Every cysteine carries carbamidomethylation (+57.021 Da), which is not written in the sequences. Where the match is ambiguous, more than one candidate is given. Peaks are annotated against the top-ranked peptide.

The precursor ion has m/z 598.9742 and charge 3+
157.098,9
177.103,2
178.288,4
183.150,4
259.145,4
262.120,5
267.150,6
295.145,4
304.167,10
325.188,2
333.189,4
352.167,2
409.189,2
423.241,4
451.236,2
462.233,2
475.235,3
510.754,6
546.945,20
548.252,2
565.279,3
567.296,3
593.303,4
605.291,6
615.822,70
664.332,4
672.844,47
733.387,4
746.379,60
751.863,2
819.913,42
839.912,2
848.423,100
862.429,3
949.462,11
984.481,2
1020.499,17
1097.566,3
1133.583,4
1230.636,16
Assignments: 333.189 y(3) +GTR, 462.233 y(4) +E, 605.291 y(5) +E[+14.0157], 733.387 y(6) +K, 862.429 y(7) +E, 949.462 y(8) +S, 475.235 y(8)^2, 1020.499 y(9) +A, 510.754 y(9)^2, 1133.583 y(10) +I, 567.296 y(10)^2, 1230.636 y(11) +P, 615.822 y(11)^2, 672.844 y(12)^2 +N, 746.379 y(13)^2 +F, 819.913 y(14)^2 +F, 546.945 y(14)^3, 848.423 y(15)^2 +G, 157.098 b(2) +VG, 304.167 b(3) +F, 451.236 b(4) +F, 565.279 b(5) +N, 664.332 y(12)-NH3^2, 839.912 y(15)-NH3^2, 548.252 b(5)-NH3, 751.863 b(14)-NH3^2, 423.241 a(4), 593.303 p-NH3^3, 262.120 internal FN, 267.150 internal FF-CO, 295.145 internal FF, 325.188 internal NPI, 352.167 internal GFF, 409.189 internal FFN
Best match: VGFFNPIASEKE[+14.0157]EGTR
Assignment confidence: fairly high, 85%
PTMs: methylation on E12; Theoretical neutral mass: 1793.8948 Da; Error: +3.3 ppm; Share of listed intensity explained: 96%; Source protein: Small ribosomal subunit protein bS16 (rpsP, P0A7T5); Organism: Escherichia coli

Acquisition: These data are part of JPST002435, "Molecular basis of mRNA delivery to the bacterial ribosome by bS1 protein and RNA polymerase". Source species: Escherichia coli. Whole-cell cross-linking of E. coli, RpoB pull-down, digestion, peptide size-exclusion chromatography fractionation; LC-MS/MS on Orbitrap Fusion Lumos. The sample: fraction: peptide SEC fraction 10. The digesting enzyme was trypsin. Tandem mass spectra were obtained on Orbitrap Fusion Lumos by means of HCD fragmentation.